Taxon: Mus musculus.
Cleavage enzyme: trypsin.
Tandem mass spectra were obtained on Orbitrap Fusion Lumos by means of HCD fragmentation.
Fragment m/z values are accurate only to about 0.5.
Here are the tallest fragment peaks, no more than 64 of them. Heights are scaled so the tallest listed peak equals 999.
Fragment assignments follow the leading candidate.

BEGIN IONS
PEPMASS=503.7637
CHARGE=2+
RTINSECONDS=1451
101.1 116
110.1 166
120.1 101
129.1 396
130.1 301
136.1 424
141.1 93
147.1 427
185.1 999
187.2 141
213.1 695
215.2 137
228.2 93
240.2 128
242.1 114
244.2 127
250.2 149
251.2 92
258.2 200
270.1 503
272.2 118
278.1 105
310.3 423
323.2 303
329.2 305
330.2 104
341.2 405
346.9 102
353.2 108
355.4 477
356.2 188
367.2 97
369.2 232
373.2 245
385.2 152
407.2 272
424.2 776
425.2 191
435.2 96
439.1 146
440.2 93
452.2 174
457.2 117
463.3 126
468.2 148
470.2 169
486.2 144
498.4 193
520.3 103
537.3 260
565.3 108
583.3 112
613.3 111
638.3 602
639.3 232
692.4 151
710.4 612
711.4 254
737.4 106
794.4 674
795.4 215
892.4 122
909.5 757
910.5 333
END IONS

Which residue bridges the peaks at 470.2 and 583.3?
The two peaks differ by 113.1; this matches leucine or isoleucine (L/I), residue mass 113.1.

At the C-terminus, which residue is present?
Lysine, written K.

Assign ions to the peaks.
a2 at 185.1, y3 at 424.2, y8 at 909.5, b2 at 213.1, y7 at 794.4, y5 at 638.3, b3 at 270.1, y1 at 147.1, imm Y at 136.1, y2 at 310.3, y1-H2O at 129.1, y8 isotope at 910.5, y3-NH3 at 407.2, y4 at 537.3, y5 isotope at 639.3, b4 at 369.2, y7 isotope at 795.4, y3 isotope at 425.2, b5-H2O at 452.2, b5 at 470.2, y8-NH3 at 892.4, a3 at 242.1, b6 at 583.3, b6-H2O at 565.3, y6 at 737.4, y4-NH3 at 520.3

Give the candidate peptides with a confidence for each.
PDGVTINYK (almost certain)

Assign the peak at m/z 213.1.
m/z 213.1 is assigned as b2, that is, the first 2 residues (PD), charge 1+.

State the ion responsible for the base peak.
Ion: a2. m/z: 185.1. Corresponds to the first 2 residues (PD), charge 1+, minus CO.

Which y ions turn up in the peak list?
y1, y2, y3, y4, y5, y6, y7 and y8.

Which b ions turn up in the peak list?
b2, b3, b4, b5 and b6.